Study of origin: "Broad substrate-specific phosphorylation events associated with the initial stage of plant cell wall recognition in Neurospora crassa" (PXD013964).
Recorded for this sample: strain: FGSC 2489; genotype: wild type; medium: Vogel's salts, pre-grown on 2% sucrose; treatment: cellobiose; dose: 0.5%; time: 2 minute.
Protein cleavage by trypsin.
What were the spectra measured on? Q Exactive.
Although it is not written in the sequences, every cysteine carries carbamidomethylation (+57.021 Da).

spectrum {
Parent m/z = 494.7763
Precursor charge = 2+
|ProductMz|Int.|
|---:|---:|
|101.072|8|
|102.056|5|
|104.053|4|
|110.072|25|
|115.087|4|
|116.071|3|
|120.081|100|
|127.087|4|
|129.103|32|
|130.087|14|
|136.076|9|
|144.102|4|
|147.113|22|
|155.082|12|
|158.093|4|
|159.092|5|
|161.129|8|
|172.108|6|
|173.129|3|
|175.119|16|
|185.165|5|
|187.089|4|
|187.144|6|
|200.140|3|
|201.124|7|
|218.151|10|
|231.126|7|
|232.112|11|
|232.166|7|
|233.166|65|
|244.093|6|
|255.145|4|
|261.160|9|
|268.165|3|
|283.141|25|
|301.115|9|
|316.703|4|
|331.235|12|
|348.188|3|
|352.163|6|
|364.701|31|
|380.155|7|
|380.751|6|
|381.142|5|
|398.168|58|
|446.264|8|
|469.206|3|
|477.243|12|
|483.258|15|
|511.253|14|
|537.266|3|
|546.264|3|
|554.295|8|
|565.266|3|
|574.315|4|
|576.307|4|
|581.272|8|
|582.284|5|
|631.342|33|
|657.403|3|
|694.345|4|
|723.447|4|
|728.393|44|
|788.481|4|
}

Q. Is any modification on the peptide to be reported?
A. No, none to report.

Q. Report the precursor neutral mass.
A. Result 987.538 Da; calc: (m/z − 1.00728) × 2.

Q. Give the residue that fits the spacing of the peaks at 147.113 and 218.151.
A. gap=71.038; residue=alanine (A); residue mass=71.037

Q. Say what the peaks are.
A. 147.113 = y1, 218.151 = y2, 331.235 = y3, 446.264 = y4, 574.315 = y5, 631.342 = y6, 728.393 = y7, 364.701 = y7^2+, 261.160 = b2, 129.103 = y1-H2O, 130.087 = y1-NH3, 200.140 = y2-H2O, 201.124 = y2-NH3, 233.166 = a2, 127.087 = internal PG-CO, 155.082 = internal PG, 244.093 = internal QD, 283.141 = internal PGQ, 301.115 = internal GQD, 398.168 = internal PGQD, 511.253 = internal PGQDI, 101.072 = immonium Q, 120.081 = immonium F

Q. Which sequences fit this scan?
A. IFPGQDIAK - 99%

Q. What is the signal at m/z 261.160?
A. For m/z 261.160, the assignment is b2: the first 2 residues (IF), charge 1+.

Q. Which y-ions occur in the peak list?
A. y1, y2, y3, y4, y5, y6 and y7.

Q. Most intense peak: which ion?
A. The signal at m/z 120.081 corresponds to immonium F, namely the immonium ion of phenylalanine.

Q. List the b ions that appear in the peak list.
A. b2.